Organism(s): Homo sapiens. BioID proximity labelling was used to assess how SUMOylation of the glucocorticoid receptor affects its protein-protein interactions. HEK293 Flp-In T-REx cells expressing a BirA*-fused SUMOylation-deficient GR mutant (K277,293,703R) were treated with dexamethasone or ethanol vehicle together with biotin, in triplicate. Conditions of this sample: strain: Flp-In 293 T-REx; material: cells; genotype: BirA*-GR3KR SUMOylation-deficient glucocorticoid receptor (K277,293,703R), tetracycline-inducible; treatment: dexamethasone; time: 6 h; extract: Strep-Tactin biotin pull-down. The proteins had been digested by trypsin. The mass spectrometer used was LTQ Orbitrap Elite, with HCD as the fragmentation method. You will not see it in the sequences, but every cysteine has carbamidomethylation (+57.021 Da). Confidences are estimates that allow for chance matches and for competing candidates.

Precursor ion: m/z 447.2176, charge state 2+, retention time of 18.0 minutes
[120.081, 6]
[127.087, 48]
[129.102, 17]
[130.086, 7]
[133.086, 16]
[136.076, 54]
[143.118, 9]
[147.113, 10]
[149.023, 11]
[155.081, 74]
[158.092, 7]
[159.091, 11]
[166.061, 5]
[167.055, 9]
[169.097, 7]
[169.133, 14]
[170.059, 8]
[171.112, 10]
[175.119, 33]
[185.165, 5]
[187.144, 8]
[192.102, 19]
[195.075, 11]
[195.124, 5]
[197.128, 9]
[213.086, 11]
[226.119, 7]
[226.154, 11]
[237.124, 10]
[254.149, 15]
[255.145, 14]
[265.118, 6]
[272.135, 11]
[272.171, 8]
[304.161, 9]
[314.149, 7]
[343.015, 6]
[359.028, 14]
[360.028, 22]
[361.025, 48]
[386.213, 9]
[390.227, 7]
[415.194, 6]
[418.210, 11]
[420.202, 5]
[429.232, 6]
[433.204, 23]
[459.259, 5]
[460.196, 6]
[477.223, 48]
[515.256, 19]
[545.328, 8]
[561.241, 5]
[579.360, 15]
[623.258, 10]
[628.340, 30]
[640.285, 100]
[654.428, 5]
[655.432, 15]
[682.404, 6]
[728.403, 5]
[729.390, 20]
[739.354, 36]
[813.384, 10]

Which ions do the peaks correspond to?
a2+ at 127.087, immonium Y at 136.076, b2+ at 155.081, y1-NH3+ at 158.092, int PV-CO at 169.133, y1+ at 175.119, int PV at 197.128, a3+ at 226.154, b3+ at 254.149, y2-NH3+ at 272.135, y3+ at 420.202, y4-NH3+ at 460.196, y4+ at 477.223, y5-NH3+ at 623.258, y5+ at 640.285, y6+ at 739.354

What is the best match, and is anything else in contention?
GPVYGMNR
Posterior probability: 0.99
Other candidates: -
Probably mixed in: YTIENPR, charge 2, m/z 446.73; its peaks: b2+ at 265.118, y2+ at 272.171, y3+ at 386.213, y4+ at 515.256, y5+ at 628.340, y6+ at 729.390